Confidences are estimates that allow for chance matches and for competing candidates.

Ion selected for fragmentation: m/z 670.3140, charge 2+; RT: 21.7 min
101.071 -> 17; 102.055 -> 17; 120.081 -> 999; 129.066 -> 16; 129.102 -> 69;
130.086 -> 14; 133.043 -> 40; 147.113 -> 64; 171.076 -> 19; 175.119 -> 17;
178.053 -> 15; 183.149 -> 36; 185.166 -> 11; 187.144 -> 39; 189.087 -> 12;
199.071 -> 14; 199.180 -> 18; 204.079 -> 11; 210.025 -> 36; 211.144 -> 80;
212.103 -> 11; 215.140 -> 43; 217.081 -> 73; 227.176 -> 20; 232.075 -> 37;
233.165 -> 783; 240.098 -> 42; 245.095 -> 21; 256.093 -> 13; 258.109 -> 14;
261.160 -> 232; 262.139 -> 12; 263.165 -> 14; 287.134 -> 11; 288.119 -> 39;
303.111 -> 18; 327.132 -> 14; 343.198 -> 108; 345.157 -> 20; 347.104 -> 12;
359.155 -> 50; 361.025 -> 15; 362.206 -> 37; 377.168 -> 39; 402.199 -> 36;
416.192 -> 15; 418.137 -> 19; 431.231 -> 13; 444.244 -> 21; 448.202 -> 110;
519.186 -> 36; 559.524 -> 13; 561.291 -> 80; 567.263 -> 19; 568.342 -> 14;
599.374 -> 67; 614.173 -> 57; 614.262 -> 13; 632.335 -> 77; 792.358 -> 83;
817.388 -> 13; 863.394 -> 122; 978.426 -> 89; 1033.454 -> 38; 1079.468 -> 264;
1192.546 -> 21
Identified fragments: {"y1 +K": 147.113, "y2 +D": 262.139, "y3 +S(fo)": 377.168, "y4 +A": 448.202, "y5 +L": 561.291, "y6 +A": 632.335, "y7 +C(cam)": 792.358, "y8 +A": 863.394, "y9 +D": 978.426, "y10 +T": 1079.468, "y11 +L": 1192.546, "b2 +FL": 261.160, "b3 +T": 362.206, "y1-H2O": 129.102, "y1-NH3": 130.086, "y3-H2O": 359.155, "a2": 233.165, "internal LT-CO": 187.144, "internal TD-CO": 189.087, "internal TD-H2O": 199.071, "internal AC(cam)-CO": 204.079, "internal LT": 215.140, "internal TD": 217.081, "internal AC(cam)": 232.075, "internal TDA": 288.119, "internal AC(cam)A": 303.111, "internal C(cam)AL": 345.157, "internal DAC(cam)": 347.104, "internal DAC(cam)A": 418.137, "immonium F": 120.081, "immonium C(cam)": 133.043}
Likeliest peptide: FLTDAC(cam)ALAS(fo)DK [probable, 90%]
Mods: carbamidomethylation on C6 and formylation on S10 | Elemental formula: C57H90N14O21S | Monoisotopic mass: 1338.6126 Da | Precursor mass error: +0.7 ppm | Intensity explained: 79% | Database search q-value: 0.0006 | Source protein: Talin rod domain-containing protein 1 (TLNRD1, Q9H1K6) | Residues: 193-204 | Species: Homo sapiens | Measured neutral mass: 1338.613 Da

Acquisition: Biological source: Homo sapiens. Conditions of this sample: strain: HEK293T; material: cell lysate; genotype: transient expression of GFP-TLNRD1; treatment: GFP-TLNRD1 bait; medium: DMEM with 10% fetal bovine serum; extract: GFP-Trap pulldown. The sample was digested using trypsin. Fragmentation was carried out by HCD, with Orbitrap Fusion Lumos as the instrument.